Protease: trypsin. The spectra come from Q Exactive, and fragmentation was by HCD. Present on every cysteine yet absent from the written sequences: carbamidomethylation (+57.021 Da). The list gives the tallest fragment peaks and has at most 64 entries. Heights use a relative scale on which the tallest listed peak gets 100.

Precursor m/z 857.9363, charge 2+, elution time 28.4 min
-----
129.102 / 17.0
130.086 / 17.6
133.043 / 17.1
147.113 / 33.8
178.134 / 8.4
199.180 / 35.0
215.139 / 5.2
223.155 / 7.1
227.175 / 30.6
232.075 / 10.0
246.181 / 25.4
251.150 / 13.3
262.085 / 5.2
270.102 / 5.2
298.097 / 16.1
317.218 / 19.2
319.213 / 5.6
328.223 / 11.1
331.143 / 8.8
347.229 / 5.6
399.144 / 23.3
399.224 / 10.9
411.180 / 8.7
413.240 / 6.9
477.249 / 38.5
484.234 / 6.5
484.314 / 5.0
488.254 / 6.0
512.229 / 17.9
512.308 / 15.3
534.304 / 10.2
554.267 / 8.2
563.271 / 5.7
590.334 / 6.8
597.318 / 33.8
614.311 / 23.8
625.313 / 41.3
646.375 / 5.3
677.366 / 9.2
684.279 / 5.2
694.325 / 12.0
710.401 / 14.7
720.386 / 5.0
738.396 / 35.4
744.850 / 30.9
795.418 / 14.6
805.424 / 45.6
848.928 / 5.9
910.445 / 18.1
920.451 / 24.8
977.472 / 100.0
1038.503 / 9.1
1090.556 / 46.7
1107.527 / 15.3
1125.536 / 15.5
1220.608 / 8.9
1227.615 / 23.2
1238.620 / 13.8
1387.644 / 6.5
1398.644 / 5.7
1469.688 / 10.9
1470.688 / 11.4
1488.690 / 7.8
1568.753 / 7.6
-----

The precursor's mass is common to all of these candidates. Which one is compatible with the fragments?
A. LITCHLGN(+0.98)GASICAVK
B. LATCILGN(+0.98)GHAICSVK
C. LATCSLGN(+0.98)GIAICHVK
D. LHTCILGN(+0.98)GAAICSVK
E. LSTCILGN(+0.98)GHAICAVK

A - LITCHLGN(+0.98)GASICAVK. Matched b and y ions: 31 for A, 6 for B, 4 for C, 17 for D and 11 for E.

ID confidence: 99%
Ion assignments: 147.113 = y1 | 246.181 = y2 | 317.218 = y3 | 477.249 = y4 | 590.334 = y5 | 677.366 = y6 | 805.424 = y8 | 920.451 = y9 | 977.472 = y10 | 1090.556 = y11 | 1227.615 = y12 | 614.311 = y12^2 | 1387.644 = y13 | 694.325 = y13^2 | 1488.690 = y14 | 744.850 = y14^2 | 227.175 = b2 | 328.223 = b3 | 488.254 = b4 | 625.313 = b5 | 738.396 = b6 | 795.418 = b7 | 910.445 = b8 | 484.234 = b9^2 | 1038.503 = b10 | 1125.536 = b11 | 563.271 = b11^2 | 1238.620 = b12 | 1398.644 = b13 | 1469.688 = b14 | 1568.753 = b15 | 129.102 = y1-H2O | 130.086 = y1-NH3 | 1470.688 = y14-H2O | 720.386 = b6-H2O | 1107.527 = b11-H2O | 554.267 = b11-H2O^2 | 1220.608 = b12-H2O | 199.180 = a2 | 597.318 = a5 | 710.401 = a6 | 848.928 = prec-H2O^2 | 215.139 = int. IT | 223.155 = int. HL-CO | 232.075 = int. CA | 251.150 = int. HL | 262.085 = int. TC | 270.102 = int. CH-CO | 298.097 = int. CH | 331.143 = int. CAV | 399.144 = int. TCH | 411.180 = int. CHL | 512.229 = int. ITCH | 133.043 = C(cam) immonium